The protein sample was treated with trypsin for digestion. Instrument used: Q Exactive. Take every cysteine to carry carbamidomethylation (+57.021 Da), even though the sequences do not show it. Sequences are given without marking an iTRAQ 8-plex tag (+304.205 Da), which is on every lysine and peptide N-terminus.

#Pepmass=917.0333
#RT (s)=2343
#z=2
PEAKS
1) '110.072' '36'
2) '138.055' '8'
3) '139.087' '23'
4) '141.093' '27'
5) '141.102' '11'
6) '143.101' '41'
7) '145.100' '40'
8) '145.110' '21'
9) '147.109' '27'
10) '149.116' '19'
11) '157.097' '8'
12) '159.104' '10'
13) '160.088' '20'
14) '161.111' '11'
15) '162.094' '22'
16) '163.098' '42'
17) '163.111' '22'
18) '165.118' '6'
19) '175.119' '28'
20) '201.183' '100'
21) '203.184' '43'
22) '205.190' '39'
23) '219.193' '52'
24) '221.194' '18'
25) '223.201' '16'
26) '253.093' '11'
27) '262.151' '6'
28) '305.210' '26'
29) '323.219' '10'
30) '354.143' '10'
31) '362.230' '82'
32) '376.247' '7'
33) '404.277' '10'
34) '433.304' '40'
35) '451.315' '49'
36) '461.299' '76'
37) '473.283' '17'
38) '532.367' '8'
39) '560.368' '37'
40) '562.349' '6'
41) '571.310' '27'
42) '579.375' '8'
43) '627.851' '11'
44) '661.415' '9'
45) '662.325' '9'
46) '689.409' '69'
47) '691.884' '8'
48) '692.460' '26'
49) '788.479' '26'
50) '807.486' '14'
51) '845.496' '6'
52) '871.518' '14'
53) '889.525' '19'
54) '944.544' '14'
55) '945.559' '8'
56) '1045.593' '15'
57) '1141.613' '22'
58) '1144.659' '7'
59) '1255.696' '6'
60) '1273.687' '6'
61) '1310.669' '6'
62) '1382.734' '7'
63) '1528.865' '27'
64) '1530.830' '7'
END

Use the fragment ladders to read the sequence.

At charge 2+, a precursor m/z of 917.0333 gives a neutral mass of 1832.052 Da.

From a start of water plus a proton (19.018), the y ions read from the C-terminal end:
y1 451.315: +432.297 = K(+304.21)
y2 579.375: +128.060 = Q
y3 692.460: +113.085 = L/I
y4 807.486: +115.026 = D
y5 944.544: +137.058 = H
y6 1045.593: +101.049 = T
y7 1144.659: +99.066 = V
y8 1273.687: +129.028 = E
Gap between the last y ion and the whole peptide (MH+): 559.37 = a gap that could be R + V, after taking off the terminal +304.21

b ladder as read from the N-terminus, with a proton (1.007) as the base:
b1 362.230: +361.223 = G with the terminal +304.21
b2 461.299: +99.069 = V
b3 560.368: +99.069 = V
b4 689.409: +129.041 = E
b5 788.479: +99.070 = V
b6 889.525: +101.046 = T
b8 1141.613: +252.088 = a gap that could be D + H
Going from the last b ion to the whole peptide (MH+ minus water): 673.44 = a gap (residues unknown)

Sequence matched: GVVEVTHDLQK (theoretical mass 1832.062 Da). Telling L from I takes more than these masses.

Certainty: very strong
Peak identities: {"110.072": "imm. H", "253.093": "internal-HD", "305.210": "intact tag", "354.143": "internal-THD", "362.230": "b1", "433.304": "a2", "451.315": "y1", "461.299": "b2", "532.367": "a3", "560.368": "b3", "562.349": "y2-NH3", "571.310": "b8²⁺", "579.375": "y2", "627.851": "b9²⁺", "661.415": "a4", "689.409": "b4", "691.884": "b10²⁺", "692.460": "y3", "788.479": "b5", "807.486": "y4", "871.518": "b6-H2O", "889.525": "b6", "944.544": "y5", "1045.593": "y6", "1141.613": "b8", "1144.659": "y7", "1255.696": "y8-H2O", "1273.687": "y8"}